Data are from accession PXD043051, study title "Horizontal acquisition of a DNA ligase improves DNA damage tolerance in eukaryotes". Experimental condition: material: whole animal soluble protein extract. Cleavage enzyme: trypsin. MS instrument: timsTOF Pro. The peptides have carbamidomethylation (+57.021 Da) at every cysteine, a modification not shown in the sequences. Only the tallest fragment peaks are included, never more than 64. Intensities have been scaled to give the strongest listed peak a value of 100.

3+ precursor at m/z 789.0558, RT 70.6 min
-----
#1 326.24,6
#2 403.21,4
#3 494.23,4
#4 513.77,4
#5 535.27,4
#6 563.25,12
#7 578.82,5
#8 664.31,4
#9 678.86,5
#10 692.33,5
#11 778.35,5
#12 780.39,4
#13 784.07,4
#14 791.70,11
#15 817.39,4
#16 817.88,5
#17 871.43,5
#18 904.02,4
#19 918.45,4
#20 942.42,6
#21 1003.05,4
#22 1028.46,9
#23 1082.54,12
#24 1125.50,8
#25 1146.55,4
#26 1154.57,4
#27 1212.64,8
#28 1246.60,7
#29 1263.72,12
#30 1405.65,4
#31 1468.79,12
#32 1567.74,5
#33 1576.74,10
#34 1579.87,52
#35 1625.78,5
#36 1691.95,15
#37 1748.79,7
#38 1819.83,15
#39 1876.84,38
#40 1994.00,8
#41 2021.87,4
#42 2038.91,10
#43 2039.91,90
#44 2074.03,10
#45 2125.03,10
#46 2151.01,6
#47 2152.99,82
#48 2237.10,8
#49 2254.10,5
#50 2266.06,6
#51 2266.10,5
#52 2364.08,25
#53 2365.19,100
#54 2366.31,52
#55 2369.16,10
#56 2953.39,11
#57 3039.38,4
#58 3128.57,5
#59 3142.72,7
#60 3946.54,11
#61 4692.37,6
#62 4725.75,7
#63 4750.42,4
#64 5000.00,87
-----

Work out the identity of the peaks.
b3 326.24
y14 2+ 817.39
y9 1082.54
y12 1405.65
y15 1748.79
y16 1819.83
y17 1876.84
y18 2039.91
y19 2152.99
y20 2266.06

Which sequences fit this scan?
VLLYGADLDADHPGFTDQVYR (confidence 0.99)

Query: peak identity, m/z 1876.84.
The m/z 1876.84 peak is y17, meaning the last 17 residues (GADLDADHPGFTDQVYR), charge 1+.

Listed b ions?
b3.

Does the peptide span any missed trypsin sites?
The peptide contains none.